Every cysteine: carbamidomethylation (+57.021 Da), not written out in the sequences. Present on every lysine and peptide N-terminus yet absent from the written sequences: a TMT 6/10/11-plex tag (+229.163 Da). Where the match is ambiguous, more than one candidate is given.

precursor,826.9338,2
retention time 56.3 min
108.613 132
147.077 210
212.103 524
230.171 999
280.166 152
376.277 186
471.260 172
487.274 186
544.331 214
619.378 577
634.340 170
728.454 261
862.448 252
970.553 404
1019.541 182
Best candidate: EQFLDGDGWK (confidence 99%)
Mods: only the fixed ones | Protein match: Calreticulin (calr3a, Q6PE26) | Protein positions: 25-34 | Organism: Danio rerio | Residues whose order the peaks leave open: E1-Q2, L4-D5, G6-D7, G8-W9
Fragment annotation: 376.277 (y1), 619.378 (y3), 1019.541 (y7), 487.274 (b2), 634.340 (b3), 862.448 (b5), 230.171 (intact tag)

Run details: Species sampled: Danio rerio. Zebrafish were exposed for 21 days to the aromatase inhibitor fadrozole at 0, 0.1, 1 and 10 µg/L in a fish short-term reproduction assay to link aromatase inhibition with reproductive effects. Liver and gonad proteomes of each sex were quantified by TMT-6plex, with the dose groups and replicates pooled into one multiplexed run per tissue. Conditions of this sample: material: liver; time: 21 days exposure. Cleavage enzyme: trypsin. Instrument for these spectra: Q Exactive.